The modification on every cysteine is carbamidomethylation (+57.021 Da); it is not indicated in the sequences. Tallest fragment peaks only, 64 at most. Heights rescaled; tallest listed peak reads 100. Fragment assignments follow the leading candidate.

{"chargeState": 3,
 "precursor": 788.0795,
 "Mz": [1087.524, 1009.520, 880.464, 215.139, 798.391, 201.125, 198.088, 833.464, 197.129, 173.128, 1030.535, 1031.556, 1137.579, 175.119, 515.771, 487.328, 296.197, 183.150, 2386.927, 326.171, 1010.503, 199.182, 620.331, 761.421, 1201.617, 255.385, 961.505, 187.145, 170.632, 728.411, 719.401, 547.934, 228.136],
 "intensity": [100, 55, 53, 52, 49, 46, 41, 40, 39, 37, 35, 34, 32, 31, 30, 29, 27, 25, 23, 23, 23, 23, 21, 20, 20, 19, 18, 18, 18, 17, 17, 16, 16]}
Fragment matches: 187.145 = y3^2 | 197.129 = b2-H2O | 215.139 = b2 | 296.197 = b3-H2O | 326.171 = IDP internal | 487.328 = y4 | 1009.520 = y8 | 1137.579 = y9
Candidate peptides:
  ITVWIDPLDATQEYTENLLK, probability 0.90
Error: +2.7 ppm
Matched intensity: 26%
Protein's organism: Danio rerio
Measured neutral mass: 2361.217 Da

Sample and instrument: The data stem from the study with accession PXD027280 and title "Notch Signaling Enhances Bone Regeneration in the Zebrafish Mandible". Taxon: Danio rerio. Sample details: material: regenerating mandible tissue. The peptides result from digestion with trypsin. Note that the instrument was Q Exactive HF. Processing: isotope clusters collapsed and converted to charge 1; other peaks left as measured.